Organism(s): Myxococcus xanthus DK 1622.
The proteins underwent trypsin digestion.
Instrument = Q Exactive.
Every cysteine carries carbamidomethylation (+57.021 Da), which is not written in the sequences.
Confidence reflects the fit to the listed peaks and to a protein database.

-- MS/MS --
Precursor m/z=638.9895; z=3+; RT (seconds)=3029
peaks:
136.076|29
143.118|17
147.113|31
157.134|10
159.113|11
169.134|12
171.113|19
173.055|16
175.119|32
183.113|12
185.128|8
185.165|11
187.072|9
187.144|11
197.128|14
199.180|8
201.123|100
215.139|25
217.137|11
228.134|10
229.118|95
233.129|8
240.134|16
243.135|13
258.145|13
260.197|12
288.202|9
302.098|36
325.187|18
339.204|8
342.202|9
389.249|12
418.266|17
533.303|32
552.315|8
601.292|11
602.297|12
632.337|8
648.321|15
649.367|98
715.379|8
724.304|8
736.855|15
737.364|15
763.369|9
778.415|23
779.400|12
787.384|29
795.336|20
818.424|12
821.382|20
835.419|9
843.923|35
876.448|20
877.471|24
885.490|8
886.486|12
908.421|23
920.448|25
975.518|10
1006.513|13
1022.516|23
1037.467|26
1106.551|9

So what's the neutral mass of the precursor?
Mass (neutral) 1913.947 Da, computed as (m/z − 1.00728) × 3.

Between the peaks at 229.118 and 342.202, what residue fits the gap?
That is a gap of 113.084, so it matches leucine or isoleucine (L/I) (residue mass 113.084).

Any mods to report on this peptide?
No reportable modification.

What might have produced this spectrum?
VEITAQNHGFAVDDASLK, near certain

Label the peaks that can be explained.
201.123 → a2
229.118 → b2
302.098 → internal-DDA
843.923 → y16²⁺
147.113 → y1
787.384 → y15²⁺
1022.516 → y10
418.266 → y4
736.855 → y14²⁺
648.321 → y6
258.145 → y5-H2O²⁺
260.197 → y2
818.424 → y8
835.419 → y16-NH3²⁺
342.202 → b3

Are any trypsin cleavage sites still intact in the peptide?
No site was missed.

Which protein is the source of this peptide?
Carbamoyl phosphate synthase small chain (carA, Q1D6L7), residues 303 to 320.

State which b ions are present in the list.
b2 and b3.

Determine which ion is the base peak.
It is a2 at m/z 201.123: the first 2 residues (VE), charge 1+, minus CO.